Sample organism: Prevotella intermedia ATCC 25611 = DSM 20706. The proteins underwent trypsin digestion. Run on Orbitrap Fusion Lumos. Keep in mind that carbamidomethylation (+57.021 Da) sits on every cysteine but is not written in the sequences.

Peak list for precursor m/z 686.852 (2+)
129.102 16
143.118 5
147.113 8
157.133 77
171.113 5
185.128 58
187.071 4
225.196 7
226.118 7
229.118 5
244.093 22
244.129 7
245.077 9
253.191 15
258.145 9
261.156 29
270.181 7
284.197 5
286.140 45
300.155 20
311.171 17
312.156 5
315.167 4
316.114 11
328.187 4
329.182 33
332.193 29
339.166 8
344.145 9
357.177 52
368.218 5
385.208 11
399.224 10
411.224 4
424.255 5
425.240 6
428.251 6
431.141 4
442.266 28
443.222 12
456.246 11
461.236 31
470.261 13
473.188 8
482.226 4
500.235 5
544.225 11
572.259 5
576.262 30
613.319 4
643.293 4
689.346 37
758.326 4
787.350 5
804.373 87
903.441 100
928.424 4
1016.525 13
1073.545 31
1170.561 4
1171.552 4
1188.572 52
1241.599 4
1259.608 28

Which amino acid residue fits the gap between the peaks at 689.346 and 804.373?
The spacing comes out at 115.027. That corresponds to aspartate (D), residue mass 115.027.

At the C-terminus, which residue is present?
That is lysine (K).

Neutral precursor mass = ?
In daltons, 1371.689, from (m/z − 1.00728) × 2.

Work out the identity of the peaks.
147.113 (y1 +K), 261.156 (y2 +N), 332.193 (y3 +A), 461.236 (y4 +E), 576.262 (y5 +D), 689.346 (y6 +L), 804.373 (y7 +D), 903.441 (y8 +V), 1016.525 (y9 +L), 1073.545 (y10 +G), 1188.572 (y11 +D), 1259.608 (y12 +A), 185.128 (b2 +IA), 300.155 (b3 +D), 357.177 (b4 +G), 470.261 (b5 +L), 129.102 (y1-18), 244.129 (y2-17), 315.167 (y3-17), 443.222 (y4-18), 787.350 (y7-17), 1170.561 (y11-18), 1171.552 (y11-17), 1241.599 (y12-18), 339.166 (b4-18), 157.133 (a2), 329.182 (a4), 442.266 (a5), 143.118 (int. GL-28), 171.113 (int. GL), 187.071 (int. AD), 229.118 (int. DL), 244.093 (int. ADG), 245.077 (int. DE), 270.181 (int. GLV), 286.140 (int. DGL), 316.114 (int. DEA), 328.187 (int. LVD), 344.145 (int. DLD), 385.208 (int. DGLV), 473.188 (int. DLDE)

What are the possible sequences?
IADGLVDLDEANK
Conf.: 99%

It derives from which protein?
Threonine/serine exporter-like N-terminal domain-containing protein (CTM58_07735, A0A2M8TVL7), residues 97 to 109; number of other genes with the same peptide: 11.